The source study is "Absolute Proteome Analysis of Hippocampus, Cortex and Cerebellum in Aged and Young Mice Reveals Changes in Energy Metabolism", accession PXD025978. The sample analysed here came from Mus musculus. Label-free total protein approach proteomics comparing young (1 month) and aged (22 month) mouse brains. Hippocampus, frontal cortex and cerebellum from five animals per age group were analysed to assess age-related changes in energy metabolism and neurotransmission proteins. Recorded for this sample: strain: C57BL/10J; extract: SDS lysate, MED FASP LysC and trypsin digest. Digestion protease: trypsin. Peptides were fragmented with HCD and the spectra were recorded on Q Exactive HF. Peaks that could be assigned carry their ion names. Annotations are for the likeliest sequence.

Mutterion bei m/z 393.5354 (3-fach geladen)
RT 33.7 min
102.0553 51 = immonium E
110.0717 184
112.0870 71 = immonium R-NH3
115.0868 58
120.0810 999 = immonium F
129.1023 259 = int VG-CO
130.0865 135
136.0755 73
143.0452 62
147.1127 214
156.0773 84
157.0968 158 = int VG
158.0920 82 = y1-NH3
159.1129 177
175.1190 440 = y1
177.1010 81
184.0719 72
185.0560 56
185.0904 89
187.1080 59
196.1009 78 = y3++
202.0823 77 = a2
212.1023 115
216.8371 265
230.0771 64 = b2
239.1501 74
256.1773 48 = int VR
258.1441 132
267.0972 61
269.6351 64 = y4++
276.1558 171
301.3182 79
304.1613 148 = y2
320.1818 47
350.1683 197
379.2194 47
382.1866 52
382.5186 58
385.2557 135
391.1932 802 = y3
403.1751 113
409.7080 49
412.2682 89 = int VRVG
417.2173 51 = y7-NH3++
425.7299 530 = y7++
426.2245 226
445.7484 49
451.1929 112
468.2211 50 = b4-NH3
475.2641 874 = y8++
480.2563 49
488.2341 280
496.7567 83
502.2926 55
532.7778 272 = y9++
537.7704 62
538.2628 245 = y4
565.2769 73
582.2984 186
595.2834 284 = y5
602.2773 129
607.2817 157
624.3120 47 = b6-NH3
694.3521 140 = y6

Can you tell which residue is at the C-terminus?
R, arginine.

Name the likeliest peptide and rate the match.
NDVRVGFSER, probability 0.99

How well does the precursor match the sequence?
The m/z should be 393.5353 in theory, so the error is +0.3 ppm.